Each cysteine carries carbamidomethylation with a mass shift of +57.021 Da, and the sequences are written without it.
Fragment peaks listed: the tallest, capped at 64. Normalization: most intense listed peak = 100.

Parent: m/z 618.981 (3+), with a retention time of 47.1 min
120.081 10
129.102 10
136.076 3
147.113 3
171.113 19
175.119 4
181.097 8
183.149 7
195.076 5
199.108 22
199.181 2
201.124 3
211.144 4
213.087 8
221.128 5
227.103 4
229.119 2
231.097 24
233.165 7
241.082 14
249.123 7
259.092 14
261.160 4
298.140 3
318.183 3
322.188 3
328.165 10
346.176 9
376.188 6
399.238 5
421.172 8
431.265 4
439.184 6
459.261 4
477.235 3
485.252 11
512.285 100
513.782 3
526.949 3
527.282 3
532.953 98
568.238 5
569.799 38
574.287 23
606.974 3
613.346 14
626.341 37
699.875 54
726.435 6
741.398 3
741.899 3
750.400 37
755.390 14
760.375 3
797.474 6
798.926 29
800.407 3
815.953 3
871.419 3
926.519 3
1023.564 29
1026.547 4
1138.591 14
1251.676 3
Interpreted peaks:
175.119: y1
322.188: y2
485.252: y3
613.346: y4
726.435: y5
797.474: y6
399.238: y6(2+)
926.519: y7
1023.564: y8
512.285: y8(2+)
1138.591: y9
569.799: y9(2+)
1251.676: y10
626.341: y10(2+)
699.875: y11(2+)
750.400: y12(2+)
798.926: y13(2+)
532.953: y13(3+)
259.092: b2
741.398: y12-H2O(2+)
241.082: b2-H2O
439.184: b4-H2O
231.097: a2
171.113: int PT-CO
181.097: int PT-H2O
199.108: int PT
201.124: int ID-CO
213.087: int DP
221.128: int TF-CO
227.103: int EP
229.119: int ID
233.165: int FI-CO
249.123: int TF
261.160: int FI
298.140: int PEA
328.165: int PTF-H2O
346.176: int PTF
376.188: int FID
459.261: int PTFI
477.235: int TFID
574.287: int PTFID
120.081: immonium F
136.076: immonium Y
741.899: y12-H2O(2+)+i
Plausible peptides:
1. EEPTFIDPEAIKYFR	near certain
PTMs: none
Formula: C87H127N19O26
Explained intensity: 88%
Residues the ladder does not order: none

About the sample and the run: Sample details: run type: standard. Peptides were fragmented with HCD. No biological sample was used; the peptides were synthesised.